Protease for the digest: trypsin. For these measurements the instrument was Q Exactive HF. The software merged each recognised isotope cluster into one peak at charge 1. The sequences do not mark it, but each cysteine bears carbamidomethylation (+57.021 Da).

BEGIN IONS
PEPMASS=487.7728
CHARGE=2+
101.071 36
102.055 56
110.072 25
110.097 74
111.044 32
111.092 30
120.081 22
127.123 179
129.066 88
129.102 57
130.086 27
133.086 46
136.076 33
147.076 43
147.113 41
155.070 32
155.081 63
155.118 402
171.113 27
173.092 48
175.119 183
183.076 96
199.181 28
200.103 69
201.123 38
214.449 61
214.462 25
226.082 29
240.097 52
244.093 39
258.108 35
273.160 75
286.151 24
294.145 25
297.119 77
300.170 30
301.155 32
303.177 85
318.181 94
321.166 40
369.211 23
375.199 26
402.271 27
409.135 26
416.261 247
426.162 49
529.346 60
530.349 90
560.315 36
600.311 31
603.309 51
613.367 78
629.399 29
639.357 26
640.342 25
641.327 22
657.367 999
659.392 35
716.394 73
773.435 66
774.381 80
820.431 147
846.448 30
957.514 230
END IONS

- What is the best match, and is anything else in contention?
  * (+26.02)-KYPSLANR | fairly high, 85%

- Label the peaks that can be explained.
  175.119 (y1+ +R) | 560.315 (y5+) | 657.367 (y6+ +P) | 820.431 (y7+ +Y) | 155.118 (b1+ +(+26.02)-K) | 318.181 (b2+ +Y) | 639.357 (y6-H2O+) | 640.342 (y6-NH3+) | 300.170 (b2-H2O+) | 301.155 (b2-NH3+) | 127.123 (a1+) | 201.123 (int SL) | 369.211 (int PSLA) | 136.076 (immonium Y)

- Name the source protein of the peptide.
  Dynamin-1-like protein (DNM1L, O00429), residues 272 to 279.

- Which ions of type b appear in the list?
  b1 and b2.

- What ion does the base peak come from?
  The signal at m/z 657.367 is annotated y6+: the last 6 residues (PSLANR), charge 1+.

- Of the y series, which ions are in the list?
  y1, y5, y6 and y7.